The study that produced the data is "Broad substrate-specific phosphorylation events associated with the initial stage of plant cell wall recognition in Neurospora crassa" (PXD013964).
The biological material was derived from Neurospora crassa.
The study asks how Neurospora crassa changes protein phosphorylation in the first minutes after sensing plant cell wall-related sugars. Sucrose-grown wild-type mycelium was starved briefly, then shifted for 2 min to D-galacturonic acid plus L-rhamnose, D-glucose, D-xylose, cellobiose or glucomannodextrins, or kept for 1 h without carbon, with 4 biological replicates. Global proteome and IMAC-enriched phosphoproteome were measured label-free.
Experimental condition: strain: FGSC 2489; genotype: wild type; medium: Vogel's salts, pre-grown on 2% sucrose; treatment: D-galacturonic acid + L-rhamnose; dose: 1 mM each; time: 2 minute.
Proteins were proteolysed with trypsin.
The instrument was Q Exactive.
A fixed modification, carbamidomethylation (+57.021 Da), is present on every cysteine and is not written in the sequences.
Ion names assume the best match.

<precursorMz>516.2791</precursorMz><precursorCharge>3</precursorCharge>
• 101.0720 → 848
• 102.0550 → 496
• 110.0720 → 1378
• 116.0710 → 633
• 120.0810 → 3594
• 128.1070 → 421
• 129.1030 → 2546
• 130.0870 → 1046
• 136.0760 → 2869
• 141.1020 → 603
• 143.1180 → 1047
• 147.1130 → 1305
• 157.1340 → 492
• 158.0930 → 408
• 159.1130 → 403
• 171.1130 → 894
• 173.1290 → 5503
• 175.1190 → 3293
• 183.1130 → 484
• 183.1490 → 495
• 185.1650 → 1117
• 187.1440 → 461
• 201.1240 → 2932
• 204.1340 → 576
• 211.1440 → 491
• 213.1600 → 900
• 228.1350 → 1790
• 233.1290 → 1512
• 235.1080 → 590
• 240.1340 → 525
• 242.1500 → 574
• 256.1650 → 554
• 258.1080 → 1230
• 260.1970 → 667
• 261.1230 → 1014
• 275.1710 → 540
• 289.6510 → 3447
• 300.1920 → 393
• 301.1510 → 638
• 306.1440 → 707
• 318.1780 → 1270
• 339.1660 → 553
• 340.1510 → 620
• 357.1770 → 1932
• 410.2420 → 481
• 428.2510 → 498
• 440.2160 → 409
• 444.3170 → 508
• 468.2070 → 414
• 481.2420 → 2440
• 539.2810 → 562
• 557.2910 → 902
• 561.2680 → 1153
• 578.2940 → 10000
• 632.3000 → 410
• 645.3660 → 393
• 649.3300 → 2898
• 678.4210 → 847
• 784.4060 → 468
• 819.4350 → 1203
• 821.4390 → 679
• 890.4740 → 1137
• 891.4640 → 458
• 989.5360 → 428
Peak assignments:
mz,ion
101.0720,a1+
102.0550,Imm-E
158.0930,y1-NH3+
175.1190,y1+
242.1500,b2+
539.2810,b6-NH3+
784.4060,b8+
Candidate: QIVGGTLDSATSELR, 60%; alternatively something unlisted, 40%